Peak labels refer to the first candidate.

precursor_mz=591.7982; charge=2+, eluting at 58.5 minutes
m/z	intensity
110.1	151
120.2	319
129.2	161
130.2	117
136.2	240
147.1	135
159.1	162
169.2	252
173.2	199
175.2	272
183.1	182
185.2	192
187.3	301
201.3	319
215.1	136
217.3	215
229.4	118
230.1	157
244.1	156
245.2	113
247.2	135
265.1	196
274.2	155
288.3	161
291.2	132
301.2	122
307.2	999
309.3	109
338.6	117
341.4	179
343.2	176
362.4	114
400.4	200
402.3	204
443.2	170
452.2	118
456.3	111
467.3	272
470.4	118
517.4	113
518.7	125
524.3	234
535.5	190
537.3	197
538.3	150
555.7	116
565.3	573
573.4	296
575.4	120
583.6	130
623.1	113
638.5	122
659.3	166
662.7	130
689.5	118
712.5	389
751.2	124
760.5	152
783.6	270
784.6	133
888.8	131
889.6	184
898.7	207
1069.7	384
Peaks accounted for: y1 175.2; y2 274.2; y4 402.3; y5 565.3; y6 712.5; y7 783.6; y8 898.7; y10 1069.7; y10++ 535.5; b4 400.4; imm F 120.2; imm Y 136.2; y7 M+1 784.6
Peptide candidates:
1. LGNDAFYGAVR, confident, 99%
Modified residues: none
Formula: C53H79N15O16
Source protein: site-specific DNA-methyltransferase (adenine-specific) (DR_B0137, Q9RZJ0)
Residues: 367-377
Organism: Deinococcus radiodurans
Neutral mass: 1181.582 Da
Order taken from the database: G2-N3, G8-A9

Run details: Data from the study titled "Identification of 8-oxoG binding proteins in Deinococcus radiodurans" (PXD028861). Sample source (organism): Deinococcus radiodurans R1 = ATCC 13939 = DSM 20539. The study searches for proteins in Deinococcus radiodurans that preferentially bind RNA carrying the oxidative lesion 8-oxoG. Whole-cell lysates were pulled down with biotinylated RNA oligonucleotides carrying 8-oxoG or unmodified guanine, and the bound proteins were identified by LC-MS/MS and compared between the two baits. The sample: strain: R1 (ATCC 13939); material: whole-cell lysate; genotype: wild type; treatment: 8-oxoG-modified RNA bait; medium: TGY; time: harvested at OD600 0.8; extract: RNA affinity pull-down eluate. Peptides were produced with trypsin as the protease. The data were collected using HCD fragmentation. Low-resolution MS/MS; allow 0.5 m/z on fragment masses.